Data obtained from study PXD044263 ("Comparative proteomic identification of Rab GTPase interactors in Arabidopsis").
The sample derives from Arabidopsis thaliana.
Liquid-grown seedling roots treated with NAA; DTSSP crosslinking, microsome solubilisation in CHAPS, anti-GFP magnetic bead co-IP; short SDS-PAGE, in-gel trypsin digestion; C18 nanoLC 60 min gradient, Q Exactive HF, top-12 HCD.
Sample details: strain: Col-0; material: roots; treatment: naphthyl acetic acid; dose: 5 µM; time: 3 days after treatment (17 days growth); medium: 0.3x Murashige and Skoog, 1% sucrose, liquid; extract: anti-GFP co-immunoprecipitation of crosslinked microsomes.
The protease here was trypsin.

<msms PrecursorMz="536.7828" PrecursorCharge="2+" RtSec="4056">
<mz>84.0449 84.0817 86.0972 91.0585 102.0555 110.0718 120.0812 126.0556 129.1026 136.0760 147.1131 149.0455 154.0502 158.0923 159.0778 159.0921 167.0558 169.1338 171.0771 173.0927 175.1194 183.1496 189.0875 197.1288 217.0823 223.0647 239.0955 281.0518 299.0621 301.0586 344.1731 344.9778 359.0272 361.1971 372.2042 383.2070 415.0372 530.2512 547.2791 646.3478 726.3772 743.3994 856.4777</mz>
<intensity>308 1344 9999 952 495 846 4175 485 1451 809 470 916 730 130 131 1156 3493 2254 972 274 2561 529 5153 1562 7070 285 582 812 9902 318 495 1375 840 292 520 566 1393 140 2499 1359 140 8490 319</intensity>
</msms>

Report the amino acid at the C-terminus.
It is arginine (R).

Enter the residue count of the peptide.
It contains 8 residues.

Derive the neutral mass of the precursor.
It is 1071.551 Da, since (m/z − 1.00728) × 2 gives that value.

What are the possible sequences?
SEIPVWWR
Posterior probability: 0.99

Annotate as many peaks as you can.
175.1194 y_1 +R, 361.1971 y_2 +W, 547.2791 y_3 +W, 646.3478 y_4 +V, 743.3994 y_5 +P, 372.2042 y_5²⁺, 856.4777 y_6 +I, 217.0823 b_2 +SE, 158.0923 y_1-NH3, 344.1731 y_2-NH3, 530.2512 y_3-NH3, 726.3772 y_5-NH3, 189.0875 a_2, 169.1338 int(PV-CO), 197.1288 int(PV), 383.2070 int(PVW), 84.0449 imm E-H2O, 86.0972 imm L/I, 102.0555 imm E, 159.0921 imm W

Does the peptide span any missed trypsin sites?
There are none.

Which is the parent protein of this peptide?
ABC transporter G family member 35 (ABCG35, Q7PC86), residues 706 to 713 (not unique: other genes encoding it, 3).